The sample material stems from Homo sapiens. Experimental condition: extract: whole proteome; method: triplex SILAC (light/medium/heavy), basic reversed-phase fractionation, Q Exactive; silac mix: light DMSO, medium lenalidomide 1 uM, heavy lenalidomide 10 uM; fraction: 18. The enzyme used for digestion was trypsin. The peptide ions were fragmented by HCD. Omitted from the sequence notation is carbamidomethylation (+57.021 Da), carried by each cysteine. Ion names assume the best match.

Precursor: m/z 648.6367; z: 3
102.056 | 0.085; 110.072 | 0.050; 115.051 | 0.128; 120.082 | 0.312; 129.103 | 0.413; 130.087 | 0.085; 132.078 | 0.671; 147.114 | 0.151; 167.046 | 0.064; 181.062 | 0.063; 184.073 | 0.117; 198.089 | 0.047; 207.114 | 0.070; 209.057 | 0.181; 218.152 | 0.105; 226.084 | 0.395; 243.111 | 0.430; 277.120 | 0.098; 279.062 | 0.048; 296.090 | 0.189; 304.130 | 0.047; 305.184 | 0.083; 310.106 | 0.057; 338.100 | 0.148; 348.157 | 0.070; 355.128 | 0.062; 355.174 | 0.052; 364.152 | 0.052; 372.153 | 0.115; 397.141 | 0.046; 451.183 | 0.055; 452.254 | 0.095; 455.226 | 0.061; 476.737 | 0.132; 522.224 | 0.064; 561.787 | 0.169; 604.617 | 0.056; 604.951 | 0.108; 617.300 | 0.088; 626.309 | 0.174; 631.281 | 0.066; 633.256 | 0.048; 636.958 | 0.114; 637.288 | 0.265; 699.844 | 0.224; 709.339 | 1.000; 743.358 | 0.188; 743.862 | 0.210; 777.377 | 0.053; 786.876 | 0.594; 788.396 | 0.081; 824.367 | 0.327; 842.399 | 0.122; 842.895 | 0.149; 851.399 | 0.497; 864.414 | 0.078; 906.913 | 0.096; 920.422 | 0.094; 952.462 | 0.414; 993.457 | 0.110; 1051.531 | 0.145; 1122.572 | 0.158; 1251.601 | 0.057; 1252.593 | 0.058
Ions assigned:
ion	m/z
y6	709.339
y14^2	786.876
y15^2	851.399
b2	243.111
y8	952.462
y1-H2O	129.103
b2-NH3	226.084
y7	824.367
F immonium	120.082
y12^2	699.844
y13^2 iso1	743.862
y13^2	743.358
y11^2	626.309
y10^2	561.787
y10	1122.572
y1	147.114
y15-H2O^2 iso1	842.895
y9	1051.531
y8^2	476.737
y15-H2O^2	842.399
b3	372.153
y2	218.152
int. FE	277.120
y16-NH3^2	906.913
y4	452.254
y11-H2O^2	617.300
y1-NH3	130.087
E immonium	102.056
y3	305.184
int. FEA	348.157
b3-NH3	355.128
int. ESSF	451.183
y6^2	355.174
int. SFE	364.152
Peptide matches: {"NQESSFEAVKDPCFSAK": "99%"}
Monoisotopic mass: 1942.8731 Da
Mass error: +7.8 ppm
Explained intensity: 69%
Cleavages seen: 14 of 16
Protein: E3 ubiquitin-protein ligase RNF168 (RNF168, Q8IYW5)
Species: Homo sapiens
Measured neutral mass: 1942.888 Da